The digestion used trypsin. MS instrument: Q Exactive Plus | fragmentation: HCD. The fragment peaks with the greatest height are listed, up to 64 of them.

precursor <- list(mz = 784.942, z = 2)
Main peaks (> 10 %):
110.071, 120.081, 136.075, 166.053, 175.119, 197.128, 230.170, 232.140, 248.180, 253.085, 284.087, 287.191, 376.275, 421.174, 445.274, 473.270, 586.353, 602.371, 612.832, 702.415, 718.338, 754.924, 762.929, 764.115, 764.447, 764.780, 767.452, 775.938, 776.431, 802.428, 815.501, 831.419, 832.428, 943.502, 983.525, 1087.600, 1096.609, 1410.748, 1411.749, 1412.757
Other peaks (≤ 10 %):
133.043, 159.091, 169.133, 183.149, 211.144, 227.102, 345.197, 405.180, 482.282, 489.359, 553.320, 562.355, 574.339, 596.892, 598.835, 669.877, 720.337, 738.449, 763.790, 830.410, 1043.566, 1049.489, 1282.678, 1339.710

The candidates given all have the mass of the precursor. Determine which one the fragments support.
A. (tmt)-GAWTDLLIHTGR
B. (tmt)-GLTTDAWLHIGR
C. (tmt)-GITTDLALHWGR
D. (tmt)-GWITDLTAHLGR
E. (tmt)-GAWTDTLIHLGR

The peptide is (tmt)-GWITDLTAHLGR (D). Ion types: b and y; matched: 4 for A, 8 for B, 5 for C, 14 for D and 7 for E.

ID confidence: confident
Labelled peaks:
- immonium H, 110.071
- immonium W, 159.091
- y1, 175.119
- whole tag, 230.170
- y2, 232.140
- b1, 287.191
- a2, 445.274
- b2, 473.270
- y4, 482.282
- y5, 553.320
- b3, 586.353
- b9++, 612.832
- y7, 767.452
- p-H2O++, 775.938
- p-NH3++, 776.431
- b5, 802.428
- y9, 983.525
- b8, 1087.600
- y10, 1096.609
- y11, 1282.678